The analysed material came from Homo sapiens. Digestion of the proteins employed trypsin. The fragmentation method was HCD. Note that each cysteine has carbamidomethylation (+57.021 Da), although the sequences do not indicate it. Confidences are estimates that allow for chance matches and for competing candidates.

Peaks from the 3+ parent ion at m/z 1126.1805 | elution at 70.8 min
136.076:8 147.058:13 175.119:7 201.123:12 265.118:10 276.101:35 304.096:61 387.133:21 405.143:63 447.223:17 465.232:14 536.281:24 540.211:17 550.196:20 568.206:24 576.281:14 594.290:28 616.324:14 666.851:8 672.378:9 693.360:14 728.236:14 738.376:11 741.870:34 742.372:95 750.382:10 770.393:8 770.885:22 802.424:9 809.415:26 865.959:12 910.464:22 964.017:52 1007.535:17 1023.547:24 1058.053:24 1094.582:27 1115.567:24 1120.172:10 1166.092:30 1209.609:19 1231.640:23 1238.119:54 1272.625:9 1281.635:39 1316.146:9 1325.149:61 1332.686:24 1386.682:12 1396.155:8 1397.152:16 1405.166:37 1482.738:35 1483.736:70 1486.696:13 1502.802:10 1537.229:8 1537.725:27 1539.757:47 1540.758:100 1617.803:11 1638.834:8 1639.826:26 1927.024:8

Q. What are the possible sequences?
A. [Carbamyl]-METYCSSGSTDTSPVIDAVTHALTATTPYTR - 0.99

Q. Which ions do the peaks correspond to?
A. 175.119 is y1 | 536.281 is y4 | 738.376 is y6 | 809.415 is y7 | 910.464 is y8 | 1023.547 is y9 | 1094.582 is y10 | 1231.640 is y11 | 616.324 is y11(2+) | 1332.686 is y12 | 666.851 is y12(2+) | 1502.802 is y14 | 865.959 is y16(2+) | 1927.024 is y18 | 964.017 is y18(2+) | 1007.535 is y19(2+) | 1058.053 is y20(2+) | 1115.567 is y21(2+) | 1166.092 is y22(2+) | 1209.609 is y23(2+) | 1238.119 is y24(2+) | 1281.635 is y25(2+) | 1325.149 is y26(2+) | 1405.166 is y27(2+) | 1486.696 is y28(2+) | 1537.229 is y29(2+) | 304.096 is b2 | 405.143 is b3 | 568.206 is b4 | 728.236 is b5 | 447.223 is y8-NH3(2+) | 1272.625 is y25-H2O(2+) | 1316.146 is y26-H2O(2+) | 1396.155 is y27-H2O(2+) | 387.133 is b3-H2O | 550.196 is b4-H2O | 147.058 is a1 | 276.101 is a2 | 540.211 is a4 | 1120.172 is precursor-H2O(3+) | 201.123 is internal VT | 265.118 is internal TY | 136.076 is Y immonium | 1537.725 is y29(2+) isotope

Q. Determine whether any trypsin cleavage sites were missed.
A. No.

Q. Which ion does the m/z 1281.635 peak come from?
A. What appears at m/z 1281.635 is y25(2+), namely the last 25 residues (SGSTDTSPVIDAVTHALTATTPYTR), charge 2+.

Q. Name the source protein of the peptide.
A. D-beta-hydroxybutyrate dehydrogenase, mitochondrial (BDH1, Q02338), residues 284 to 314.

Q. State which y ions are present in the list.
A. y1, y4, y6, y7, y8, y9, y10, y11, y12, y14, y16, y18, y19, y20, y21, y22, y23, y24, y25, y26, y27, y28 and y29.